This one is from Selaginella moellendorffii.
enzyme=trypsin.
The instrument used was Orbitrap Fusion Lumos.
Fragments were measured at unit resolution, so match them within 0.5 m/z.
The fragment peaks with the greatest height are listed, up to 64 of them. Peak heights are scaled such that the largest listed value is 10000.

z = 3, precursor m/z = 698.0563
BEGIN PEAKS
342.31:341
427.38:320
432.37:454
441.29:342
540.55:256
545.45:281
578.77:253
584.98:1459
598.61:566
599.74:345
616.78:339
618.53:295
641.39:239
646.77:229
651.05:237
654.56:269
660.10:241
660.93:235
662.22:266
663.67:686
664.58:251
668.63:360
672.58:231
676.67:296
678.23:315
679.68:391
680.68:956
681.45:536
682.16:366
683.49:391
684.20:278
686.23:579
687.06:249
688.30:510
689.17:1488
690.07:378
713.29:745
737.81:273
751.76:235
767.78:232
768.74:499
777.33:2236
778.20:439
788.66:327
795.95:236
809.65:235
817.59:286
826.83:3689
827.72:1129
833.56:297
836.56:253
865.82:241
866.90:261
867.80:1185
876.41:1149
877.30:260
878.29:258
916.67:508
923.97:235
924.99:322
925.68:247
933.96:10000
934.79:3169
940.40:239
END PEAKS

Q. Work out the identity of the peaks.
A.
826.83  y14++
876.41  y15++
933.96  y16++
342.31  b3
441.29  b4
777.33  y13++ or b14-H2O++

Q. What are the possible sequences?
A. LIDVVQVQDITHLPFAQR
Confidence in the match: 99%

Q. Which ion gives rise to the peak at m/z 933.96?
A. m/z 933.96, ion y16++, the last 16 residues (DVVQVQDITHLPFAQR), charge 2+.

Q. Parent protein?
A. ACT domain-containing protein (SELMODRAFT_111081, D8S7U8), residues 306 to 323.